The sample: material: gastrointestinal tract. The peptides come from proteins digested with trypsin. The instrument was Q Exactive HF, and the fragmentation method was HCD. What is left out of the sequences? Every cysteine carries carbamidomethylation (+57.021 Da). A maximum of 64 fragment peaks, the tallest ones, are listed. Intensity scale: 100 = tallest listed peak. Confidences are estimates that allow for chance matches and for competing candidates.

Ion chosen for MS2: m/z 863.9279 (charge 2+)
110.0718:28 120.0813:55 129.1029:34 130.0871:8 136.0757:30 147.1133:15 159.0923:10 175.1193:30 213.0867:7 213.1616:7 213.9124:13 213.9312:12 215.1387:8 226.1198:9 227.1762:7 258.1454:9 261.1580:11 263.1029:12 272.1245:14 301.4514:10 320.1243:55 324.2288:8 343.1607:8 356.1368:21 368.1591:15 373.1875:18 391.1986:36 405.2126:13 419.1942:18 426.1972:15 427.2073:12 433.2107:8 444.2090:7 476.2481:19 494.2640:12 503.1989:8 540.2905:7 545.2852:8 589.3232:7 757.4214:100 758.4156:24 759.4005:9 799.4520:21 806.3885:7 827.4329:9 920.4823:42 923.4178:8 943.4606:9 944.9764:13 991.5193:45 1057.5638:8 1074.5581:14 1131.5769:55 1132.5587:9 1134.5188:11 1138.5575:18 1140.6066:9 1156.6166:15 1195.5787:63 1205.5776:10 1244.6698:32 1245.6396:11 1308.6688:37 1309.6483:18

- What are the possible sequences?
  FDGVLGM[Oxidation]AYPAISVDR, 0.99

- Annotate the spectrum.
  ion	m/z
imm(F)	120.0813
imm(Y)	136.0757
y1	175.1193
internal VL	213.1616
b2	263.1029
internal DGV	272.1245
b3	320.1243
a4	391.1986
b4	419.1942
y4	476.2481
y7	757.4214
y8	920.4823
y9	991.5193
y10-CH4SO	1074.5581
y11-CH4SO	1131.5769
y10	1138.5575
y11	1195.5787
y12-CH4SO	1244.6698
y12	1308.6688

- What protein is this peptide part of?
  Napsin-A precursor (napsa, Q6PGT7), residues 197 to 212.

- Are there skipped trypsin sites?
  No missed cleavages.

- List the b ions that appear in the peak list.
  b2, b3 and b4.